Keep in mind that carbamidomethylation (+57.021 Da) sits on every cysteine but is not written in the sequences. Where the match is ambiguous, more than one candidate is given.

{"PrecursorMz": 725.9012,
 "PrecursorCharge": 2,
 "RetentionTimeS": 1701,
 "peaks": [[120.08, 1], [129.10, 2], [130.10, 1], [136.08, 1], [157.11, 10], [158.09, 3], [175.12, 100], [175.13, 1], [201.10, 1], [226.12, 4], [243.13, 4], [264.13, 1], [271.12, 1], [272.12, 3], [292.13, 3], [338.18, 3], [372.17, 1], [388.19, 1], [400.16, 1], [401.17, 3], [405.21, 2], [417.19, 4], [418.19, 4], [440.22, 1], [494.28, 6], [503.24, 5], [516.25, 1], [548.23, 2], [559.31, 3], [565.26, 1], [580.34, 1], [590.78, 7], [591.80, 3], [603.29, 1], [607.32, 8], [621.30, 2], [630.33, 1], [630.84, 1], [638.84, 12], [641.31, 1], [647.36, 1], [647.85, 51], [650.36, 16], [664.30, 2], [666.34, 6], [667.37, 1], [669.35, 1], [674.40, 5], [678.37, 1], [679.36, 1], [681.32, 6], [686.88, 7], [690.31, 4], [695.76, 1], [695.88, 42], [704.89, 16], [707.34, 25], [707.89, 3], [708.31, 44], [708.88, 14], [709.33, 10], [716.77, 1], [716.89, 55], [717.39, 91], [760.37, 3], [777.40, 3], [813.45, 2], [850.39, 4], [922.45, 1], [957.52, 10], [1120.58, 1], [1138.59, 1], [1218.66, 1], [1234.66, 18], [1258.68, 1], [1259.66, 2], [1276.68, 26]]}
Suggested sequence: QYLLRPGEYRR (very strong)
Chemical formula: C65H103N21O17
Precursor mass error: +2.6 ppm
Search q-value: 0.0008
Stretches of unproven order: Q1-Y2, L4-R5, P6-E8
What each peak is: Y immonium at 136.08, y1-H2O at 157.11, y1-NH3 at 158.09, y1 at 175.12, a2 at 264.13, b2 at 292.13, b3-NH3 at 388.19, b3 at 405.21, y3 at 494.28, y9²⁺ at 580.34, internal PGEYR at 603.29, b10-NH3²⁺ at 630.33, b10²⁺ at 638.84, b5 at 674.40, parent-H2O²⁺ at 716.89, parent-NH3²⁺ at 717.39, y6-NH3 at 760.37, y6 at 777.40, b8 at 957.52, b9 at 1120.58, b10-H2O at 1258.68, b10-NH3 at 1259.66, b10 at 1276.68

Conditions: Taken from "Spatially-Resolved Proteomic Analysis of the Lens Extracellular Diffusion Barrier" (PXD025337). The biological source of the sample is Bos taurus. Recorded for this sample: material: lens cortex (laser capture microdissected). Protease used: trypsin. Note that the data were acquired on Q Exactive Plus with HCD fragmentation.